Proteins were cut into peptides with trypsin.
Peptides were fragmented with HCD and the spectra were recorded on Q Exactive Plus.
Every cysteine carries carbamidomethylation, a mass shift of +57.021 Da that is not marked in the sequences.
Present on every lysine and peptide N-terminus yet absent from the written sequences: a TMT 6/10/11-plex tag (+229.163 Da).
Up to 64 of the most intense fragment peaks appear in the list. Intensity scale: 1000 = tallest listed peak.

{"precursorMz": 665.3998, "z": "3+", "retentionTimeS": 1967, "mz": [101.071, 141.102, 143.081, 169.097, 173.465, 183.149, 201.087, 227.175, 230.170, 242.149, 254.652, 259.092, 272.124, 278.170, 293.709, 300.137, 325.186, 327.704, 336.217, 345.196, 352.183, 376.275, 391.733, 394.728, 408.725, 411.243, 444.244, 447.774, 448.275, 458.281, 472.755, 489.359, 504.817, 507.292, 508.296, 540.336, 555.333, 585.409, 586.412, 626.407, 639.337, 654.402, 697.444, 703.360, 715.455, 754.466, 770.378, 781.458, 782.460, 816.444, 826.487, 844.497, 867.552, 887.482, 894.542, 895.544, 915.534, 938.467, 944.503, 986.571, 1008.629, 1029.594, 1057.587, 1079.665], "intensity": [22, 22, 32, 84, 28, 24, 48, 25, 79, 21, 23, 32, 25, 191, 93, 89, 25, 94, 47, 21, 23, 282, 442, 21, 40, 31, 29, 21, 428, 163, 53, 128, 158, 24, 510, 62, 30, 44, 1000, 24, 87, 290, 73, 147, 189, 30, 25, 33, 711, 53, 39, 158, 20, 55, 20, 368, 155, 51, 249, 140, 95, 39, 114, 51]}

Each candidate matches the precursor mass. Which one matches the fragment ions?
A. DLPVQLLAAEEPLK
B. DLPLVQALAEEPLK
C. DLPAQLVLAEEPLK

Result: A, DLPVQLLAAEEPLK. b and y ions matched: 16 for A, 12 for B and 11 for C.

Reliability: 99%
Ion assignments: 586.412 y3; 782.460 b5; 895.544 b6; 654.402 b4; 376.275 y1; 715.455 y4; 458.281 b2; 844.497 y5; 915.534 y6; 986.571 y7; 489.359 y2; 1008.629 b7; 293.709 y3++; 230.170 tag ion; 697.444 y4-H2O; 1079.665 b8; 201.087 AE internal; 826.487 y5-H2O; 259.092 EE internal; 143.081 AA internal; 754.466 a5; 555.333 b3; 272.124 AAE internal; 227.175 LL internal; 325.186 PVQ internal; 626.407 a4; 101.071 Q immonium; 345.196 b1; 242.149 QL internal; 867.552 a6